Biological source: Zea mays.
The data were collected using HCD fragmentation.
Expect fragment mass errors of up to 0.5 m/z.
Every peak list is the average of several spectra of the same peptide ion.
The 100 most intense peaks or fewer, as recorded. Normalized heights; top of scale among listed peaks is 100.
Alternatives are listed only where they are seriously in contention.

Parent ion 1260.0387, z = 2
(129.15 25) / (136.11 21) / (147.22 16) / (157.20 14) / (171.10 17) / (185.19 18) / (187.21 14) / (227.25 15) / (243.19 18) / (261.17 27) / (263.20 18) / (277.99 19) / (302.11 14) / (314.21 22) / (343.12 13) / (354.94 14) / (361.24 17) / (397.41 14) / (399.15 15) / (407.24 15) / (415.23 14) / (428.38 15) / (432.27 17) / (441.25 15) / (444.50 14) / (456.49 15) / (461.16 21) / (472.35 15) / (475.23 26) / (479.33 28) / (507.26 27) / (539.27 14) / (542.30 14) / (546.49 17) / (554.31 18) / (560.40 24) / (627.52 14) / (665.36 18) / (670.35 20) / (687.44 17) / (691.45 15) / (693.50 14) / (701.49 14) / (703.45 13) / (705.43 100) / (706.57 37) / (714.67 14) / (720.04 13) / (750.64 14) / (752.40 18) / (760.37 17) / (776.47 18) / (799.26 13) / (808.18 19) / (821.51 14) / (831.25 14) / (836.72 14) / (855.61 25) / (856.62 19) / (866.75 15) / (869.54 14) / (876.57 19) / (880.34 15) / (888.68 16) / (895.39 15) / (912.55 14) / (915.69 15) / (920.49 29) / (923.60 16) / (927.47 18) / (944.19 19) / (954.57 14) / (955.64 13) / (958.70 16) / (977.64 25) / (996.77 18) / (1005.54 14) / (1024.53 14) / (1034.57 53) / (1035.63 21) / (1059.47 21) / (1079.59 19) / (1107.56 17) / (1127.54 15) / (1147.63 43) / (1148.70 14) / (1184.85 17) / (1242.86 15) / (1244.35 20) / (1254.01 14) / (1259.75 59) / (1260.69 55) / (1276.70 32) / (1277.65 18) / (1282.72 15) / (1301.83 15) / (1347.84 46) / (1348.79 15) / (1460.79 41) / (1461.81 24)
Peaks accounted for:
  147.22 y1
  261.17 y2
  479.33 y4
  705.43 y6
  776.47 y7
  920.49 y9
  977.64 y10
  1034.57 y11
  1147.63 y12
  1276.70 y13
  1347.84 y14
  1460.79 y15
  263.20 b2
  507.26 b4
  670.35 b5
  1059.47 b8
  129.15 y1-H2O
  687.44 y6-H2O
  895.39 b7-NH3
  136.11 Imm-Y
  706.57 y6 isotope
  1035.63 y11 isotope
  1148.70 y12 isotope
  1277.65 y13 isotope
  1348.79 y14 isotope
  1461.81 y15 isotope
Candidates: {"M(ox)DDEYQNFLAELGGGSAPESMNK": 0.99}
Chemical formula: C105H159N27O41S2; Monoisotopic mass: 2518.0628 Da; Share of listed intensity explained: 37%; Backbone bonds with an ion: 15 of 22